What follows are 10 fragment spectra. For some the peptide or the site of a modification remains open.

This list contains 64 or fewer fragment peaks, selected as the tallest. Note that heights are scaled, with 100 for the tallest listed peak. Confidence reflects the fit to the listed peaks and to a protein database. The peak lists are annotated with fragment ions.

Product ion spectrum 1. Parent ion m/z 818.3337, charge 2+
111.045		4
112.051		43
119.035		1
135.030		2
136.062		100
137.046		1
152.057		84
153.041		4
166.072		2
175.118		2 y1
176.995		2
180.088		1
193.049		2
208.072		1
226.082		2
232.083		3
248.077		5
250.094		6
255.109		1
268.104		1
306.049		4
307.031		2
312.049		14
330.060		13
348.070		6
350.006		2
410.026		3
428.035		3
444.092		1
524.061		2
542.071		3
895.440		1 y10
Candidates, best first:
  SNGPM(ox)S(ph)AGPSPNGGPGR (40%)
  S(ph)NGPM(ox)SAGPSPNGGPGR (15%)

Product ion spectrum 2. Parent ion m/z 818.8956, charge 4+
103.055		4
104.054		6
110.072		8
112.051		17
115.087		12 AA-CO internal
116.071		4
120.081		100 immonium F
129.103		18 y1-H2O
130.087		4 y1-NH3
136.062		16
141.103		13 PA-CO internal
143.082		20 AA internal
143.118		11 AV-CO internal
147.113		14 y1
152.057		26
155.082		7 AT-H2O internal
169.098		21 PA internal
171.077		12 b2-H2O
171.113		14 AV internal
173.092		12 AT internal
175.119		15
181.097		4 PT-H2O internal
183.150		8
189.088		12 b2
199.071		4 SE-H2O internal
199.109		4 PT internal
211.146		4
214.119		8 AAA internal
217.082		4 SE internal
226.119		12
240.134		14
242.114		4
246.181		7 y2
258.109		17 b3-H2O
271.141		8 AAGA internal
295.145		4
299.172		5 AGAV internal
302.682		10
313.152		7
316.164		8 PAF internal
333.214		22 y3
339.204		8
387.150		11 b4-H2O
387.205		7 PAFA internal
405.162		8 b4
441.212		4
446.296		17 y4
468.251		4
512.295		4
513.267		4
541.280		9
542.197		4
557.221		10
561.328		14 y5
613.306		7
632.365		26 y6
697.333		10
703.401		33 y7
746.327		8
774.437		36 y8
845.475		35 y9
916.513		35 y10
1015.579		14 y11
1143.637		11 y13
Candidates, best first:
  STSEST(ph)PTPTTPAFAATATSAAGAVAAAAADLSVK (30%)
  STSESTPT(ph)PTTPAFAATATSAAGAVAAAAADLSVK (25%)
  STSESTPTPTT(ph)PAFAATATSAAGAVAAAAADLSVK (20%)
  STSESTPTPT(ph)TPAFAATATSAAGAVAAAAADLSVK (5%)

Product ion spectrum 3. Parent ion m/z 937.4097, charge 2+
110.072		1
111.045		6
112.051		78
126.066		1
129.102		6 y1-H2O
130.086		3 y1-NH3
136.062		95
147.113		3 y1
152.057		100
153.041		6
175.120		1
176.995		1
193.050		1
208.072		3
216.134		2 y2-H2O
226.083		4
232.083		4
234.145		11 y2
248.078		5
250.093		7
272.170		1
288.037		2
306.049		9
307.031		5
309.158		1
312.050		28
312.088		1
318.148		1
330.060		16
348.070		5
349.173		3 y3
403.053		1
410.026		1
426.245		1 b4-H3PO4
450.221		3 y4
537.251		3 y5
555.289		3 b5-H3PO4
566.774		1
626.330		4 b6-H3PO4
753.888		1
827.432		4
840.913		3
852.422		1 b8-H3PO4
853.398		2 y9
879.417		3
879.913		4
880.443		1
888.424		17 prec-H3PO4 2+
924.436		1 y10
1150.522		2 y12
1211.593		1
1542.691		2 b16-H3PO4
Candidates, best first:
  RTVS(ph)EAPEAGSTASTDSK (75%)
  RT(ph)VSEAPEAGSTASTDSK (15%)
Protein: Translation initiation factor 4B (NCU00457, Q7RXY7)

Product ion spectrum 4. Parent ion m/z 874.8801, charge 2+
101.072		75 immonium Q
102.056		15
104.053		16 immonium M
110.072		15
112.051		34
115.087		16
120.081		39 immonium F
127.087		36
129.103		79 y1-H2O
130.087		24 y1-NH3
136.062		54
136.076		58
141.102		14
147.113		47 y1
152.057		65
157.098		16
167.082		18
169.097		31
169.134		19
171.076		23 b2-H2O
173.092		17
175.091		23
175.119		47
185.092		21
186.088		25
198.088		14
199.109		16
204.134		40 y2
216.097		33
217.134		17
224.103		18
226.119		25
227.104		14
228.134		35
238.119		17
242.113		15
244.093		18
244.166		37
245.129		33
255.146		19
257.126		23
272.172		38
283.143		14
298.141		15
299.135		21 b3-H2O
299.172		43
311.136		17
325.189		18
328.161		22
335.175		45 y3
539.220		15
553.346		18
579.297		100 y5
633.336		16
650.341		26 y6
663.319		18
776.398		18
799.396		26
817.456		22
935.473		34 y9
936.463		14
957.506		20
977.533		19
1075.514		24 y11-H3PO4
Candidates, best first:
  TSQSTAAS(ph)PTSAPFMGK (60%)
  TS(ph)QSTAASPTSAPFMGK (10%)
  TSQS(ph)TAASPTSAPFMGK (10%)
  TSQST(ph)AASPTSAPFMGK (5%)
Protein: 1-phosphatidylinositol-3-phosphate 5-kinase (NCU02083, Q7SEY1)

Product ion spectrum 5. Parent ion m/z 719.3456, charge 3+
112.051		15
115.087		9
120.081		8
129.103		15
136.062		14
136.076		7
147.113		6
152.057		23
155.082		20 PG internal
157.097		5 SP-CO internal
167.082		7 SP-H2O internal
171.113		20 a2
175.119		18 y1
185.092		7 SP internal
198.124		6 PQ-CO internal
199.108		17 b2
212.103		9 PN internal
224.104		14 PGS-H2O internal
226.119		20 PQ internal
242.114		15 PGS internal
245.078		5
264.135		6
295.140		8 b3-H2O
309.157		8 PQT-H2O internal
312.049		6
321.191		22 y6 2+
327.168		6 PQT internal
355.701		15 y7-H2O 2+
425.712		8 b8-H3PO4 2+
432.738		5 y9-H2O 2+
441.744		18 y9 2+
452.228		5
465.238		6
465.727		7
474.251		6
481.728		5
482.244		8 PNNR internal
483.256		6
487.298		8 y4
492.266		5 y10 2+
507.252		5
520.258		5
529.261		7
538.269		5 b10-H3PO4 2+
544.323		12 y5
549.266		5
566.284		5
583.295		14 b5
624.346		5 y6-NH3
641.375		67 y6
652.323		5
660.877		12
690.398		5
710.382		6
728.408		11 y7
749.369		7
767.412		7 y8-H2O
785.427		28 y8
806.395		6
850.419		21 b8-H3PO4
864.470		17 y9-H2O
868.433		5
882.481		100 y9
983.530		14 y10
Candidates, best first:
  TPNNRPTS(ph)PQTPGSPGALQR (80%)
  TPNNRPT(ph)SPQTPGSPGALQR (15%)
Protein: Uncharacterized protein (NCU07003, Q7SAE8)

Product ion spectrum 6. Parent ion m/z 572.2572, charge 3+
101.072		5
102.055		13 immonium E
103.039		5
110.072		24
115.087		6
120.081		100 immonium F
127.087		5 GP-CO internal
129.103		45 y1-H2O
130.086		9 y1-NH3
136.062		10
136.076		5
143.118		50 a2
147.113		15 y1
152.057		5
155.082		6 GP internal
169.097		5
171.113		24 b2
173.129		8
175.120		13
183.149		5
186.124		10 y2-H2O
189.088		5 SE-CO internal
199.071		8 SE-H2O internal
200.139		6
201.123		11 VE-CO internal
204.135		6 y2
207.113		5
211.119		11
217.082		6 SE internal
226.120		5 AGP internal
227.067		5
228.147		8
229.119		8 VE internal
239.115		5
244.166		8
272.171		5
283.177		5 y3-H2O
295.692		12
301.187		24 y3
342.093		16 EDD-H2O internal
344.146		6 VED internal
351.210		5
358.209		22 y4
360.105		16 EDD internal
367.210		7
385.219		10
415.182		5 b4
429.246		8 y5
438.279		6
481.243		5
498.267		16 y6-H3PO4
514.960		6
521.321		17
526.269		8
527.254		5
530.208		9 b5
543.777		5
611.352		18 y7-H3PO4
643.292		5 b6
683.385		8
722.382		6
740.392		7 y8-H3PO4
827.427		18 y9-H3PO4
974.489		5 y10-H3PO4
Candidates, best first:
  AVEDDIFSELS(ph)AGPGK (98%)
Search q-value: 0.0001
Protein: Double-strand-break repair protein rad21 (NCU03291, Q7SDW4)

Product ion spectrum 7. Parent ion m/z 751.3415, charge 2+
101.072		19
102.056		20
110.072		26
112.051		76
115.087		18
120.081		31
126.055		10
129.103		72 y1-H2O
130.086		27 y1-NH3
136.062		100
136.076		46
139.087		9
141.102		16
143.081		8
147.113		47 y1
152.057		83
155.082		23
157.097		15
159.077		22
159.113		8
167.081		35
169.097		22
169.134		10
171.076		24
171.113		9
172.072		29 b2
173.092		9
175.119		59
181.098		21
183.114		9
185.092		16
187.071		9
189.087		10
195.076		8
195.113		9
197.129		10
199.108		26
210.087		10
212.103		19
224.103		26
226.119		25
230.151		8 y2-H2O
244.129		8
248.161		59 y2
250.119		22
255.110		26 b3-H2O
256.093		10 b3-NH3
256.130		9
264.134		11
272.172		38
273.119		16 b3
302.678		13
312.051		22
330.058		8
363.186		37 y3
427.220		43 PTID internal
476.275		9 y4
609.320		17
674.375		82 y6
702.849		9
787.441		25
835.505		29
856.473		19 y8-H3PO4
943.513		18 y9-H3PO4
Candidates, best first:
  NGTSTSS(ph)LPTIDTK (75%)
  NGTSTS(ph)SLPTIDTK (15%)
Protein: Serine/threonine-protein kinase nrc-2 (nrc-2, O42626)

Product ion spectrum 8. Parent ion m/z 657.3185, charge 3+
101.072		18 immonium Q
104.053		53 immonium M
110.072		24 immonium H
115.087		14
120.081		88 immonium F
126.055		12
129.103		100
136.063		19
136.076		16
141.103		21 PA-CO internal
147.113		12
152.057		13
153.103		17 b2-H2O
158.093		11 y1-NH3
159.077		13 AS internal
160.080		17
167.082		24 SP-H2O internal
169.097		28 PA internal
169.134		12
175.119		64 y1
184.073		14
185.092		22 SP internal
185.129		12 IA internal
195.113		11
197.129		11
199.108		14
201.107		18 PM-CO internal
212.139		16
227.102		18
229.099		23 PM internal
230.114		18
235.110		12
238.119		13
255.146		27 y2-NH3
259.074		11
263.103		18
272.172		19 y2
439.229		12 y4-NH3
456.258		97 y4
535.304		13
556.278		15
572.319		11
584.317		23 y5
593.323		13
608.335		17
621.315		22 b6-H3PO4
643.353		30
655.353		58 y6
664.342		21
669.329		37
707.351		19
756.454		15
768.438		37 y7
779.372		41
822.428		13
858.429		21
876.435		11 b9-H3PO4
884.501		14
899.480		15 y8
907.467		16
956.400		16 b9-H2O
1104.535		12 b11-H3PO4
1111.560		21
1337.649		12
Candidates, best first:
  AVS(ph)HPFPASPMIAQPSPR (75%)
  AVSHPFPAS(ph)PMIAQPSPR (20%)
Protein: RTA1-domain-containing protein (NCU03863, Q7RW71)

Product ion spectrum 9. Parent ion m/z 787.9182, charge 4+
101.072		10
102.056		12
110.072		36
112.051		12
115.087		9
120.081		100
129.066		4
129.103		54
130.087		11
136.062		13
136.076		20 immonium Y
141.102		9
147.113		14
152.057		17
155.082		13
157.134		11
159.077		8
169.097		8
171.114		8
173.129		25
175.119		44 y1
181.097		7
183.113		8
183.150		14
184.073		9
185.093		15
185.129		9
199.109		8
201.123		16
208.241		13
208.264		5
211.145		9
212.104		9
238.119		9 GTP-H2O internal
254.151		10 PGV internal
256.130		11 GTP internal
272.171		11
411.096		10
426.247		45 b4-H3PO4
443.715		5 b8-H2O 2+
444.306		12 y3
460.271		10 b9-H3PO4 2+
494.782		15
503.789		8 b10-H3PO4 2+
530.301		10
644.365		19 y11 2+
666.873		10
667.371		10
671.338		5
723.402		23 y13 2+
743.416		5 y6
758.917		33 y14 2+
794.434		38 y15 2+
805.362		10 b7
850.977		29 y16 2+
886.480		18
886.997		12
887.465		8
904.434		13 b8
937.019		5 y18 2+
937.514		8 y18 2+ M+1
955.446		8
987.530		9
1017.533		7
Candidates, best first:
  RSS(ph)IPPSVLSATTAIAAGTPGVYKPSDLRR (55%)
  RS(ph)SIPPSVLSATTAIAAGTPGVYKPSDLRR (40%)
Protein: Transcription factor MST12 (pp-1, Q1K623)

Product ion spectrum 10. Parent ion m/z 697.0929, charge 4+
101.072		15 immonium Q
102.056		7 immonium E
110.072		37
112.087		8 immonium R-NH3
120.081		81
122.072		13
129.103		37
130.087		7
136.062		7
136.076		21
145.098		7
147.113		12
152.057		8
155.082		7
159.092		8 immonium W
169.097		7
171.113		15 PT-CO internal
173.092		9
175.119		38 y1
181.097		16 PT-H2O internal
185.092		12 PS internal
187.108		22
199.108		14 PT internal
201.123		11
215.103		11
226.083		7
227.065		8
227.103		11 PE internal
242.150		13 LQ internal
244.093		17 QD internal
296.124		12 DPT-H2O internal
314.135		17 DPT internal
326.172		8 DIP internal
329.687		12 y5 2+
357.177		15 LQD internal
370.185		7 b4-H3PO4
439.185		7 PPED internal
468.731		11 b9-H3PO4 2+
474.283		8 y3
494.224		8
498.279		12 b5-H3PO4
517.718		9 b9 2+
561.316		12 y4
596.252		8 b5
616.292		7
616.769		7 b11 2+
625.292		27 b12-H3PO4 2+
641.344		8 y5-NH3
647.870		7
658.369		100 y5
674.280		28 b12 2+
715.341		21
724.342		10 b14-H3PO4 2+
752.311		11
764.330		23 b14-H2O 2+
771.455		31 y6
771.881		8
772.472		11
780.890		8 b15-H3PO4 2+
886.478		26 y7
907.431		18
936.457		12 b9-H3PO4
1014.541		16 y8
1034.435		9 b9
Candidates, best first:
  RGS(ph)SKPPEDPTDPTLLQDIPSWLR (55%)
  RGSS(ph)KPPEDPTDPTLLQDIPSWLR (45%)
Protein: RNA-binding protein VTS1 (vts1, Q7RZQ3)

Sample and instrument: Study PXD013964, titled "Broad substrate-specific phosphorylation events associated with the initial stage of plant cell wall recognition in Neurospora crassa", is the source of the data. Sample organism: Neurospora crassa. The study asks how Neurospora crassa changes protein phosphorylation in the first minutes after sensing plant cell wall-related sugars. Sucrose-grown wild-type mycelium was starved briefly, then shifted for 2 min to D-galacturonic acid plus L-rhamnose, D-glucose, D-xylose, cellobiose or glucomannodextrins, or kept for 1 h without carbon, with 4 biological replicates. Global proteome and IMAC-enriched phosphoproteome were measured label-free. Digestion enzyme: trypsin. Recorded on Q Exactive.